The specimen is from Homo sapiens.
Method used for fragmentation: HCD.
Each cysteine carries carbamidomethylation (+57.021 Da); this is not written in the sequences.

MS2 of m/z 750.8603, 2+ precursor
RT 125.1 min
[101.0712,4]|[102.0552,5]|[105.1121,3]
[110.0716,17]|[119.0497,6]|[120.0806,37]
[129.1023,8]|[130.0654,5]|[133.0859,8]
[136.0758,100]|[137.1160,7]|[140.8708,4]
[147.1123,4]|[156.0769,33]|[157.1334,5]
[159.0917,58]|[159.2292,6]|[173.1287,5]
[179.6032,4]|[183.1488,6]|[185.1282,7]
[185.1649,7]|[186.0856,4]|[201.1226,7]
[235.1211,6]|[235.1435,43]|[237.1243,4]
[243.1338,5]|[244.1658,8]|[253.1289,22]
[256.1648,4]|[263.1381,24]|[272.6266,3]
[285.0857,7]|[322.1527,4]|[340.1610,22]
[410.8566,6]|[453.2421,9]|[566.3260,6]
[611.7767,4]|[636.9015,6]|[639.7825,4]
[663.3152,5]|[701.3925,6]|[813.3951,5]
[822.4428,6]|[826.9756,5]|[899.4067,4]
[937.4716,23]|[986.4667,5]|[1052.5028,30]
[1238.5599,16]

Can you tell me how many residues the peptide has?
Peptide length = 13 residues.

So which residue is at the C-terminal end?
Histidine [H].

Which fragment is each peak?
101.0712,imm(Q)
110.0716,imm(H)
136.0758,imm(Y)
156.0769,y1
159.0917,imm(W)
173.1287,int IS-CO
201.1226,int IS
235.1435,a2
253.1289,y2
263.1381,b2
322.1527,y3-H2O
340.1610,y3
453.2421,y4
566.3260,y5
822.4428,y8
937.4716,y9
1052.5028,y10
1238.5599,y11

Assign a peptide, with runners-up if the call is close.
#1 VYWDN(deam)GAQIISPH (prob. 0.98)